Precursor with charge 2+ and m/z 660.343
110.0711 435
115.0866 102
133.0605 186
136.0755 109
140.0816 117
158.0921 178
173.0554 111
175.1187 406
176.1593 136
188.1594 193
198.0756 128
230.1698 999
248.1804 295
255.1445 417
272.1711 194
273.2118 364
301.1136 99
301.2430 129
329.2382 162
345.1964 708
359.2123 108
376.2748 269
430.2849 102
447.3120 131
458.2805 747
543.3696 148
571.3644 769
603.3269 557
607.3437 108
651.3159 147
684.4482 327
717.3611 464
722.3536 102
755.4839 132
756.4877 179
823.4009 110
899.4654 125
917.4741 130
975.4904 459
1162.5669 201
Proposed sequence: [+229.1629]-N[+0.9840]GVTDLSMPR
Assignment confidence: 0.99
Could also be: n/a
Monoisotopic mass: 1318.6754 Da; Matched intensity: 43%; Backbone bonds with an ion: 5 of 9; Order taken from the database: G2-D5, L6-S7
Marked peaks: cleaved tag 230.1698, b1 345.1964, y5 603.3269, b5 717.3611, y9 975.4904, y2-NH3 255.1445, y1 175.1187, y2 272.1711, y1-NH3 158.0921, b7 917.4741, b7-H2O 899.4654

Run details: Sample from Homo sapiens. Recorded for this sample: strain: KKU-213; material: biliary tract cancer cells; extract: whole proteome. The proteins had been digested by trypsin. Which instrument? Q Exactive.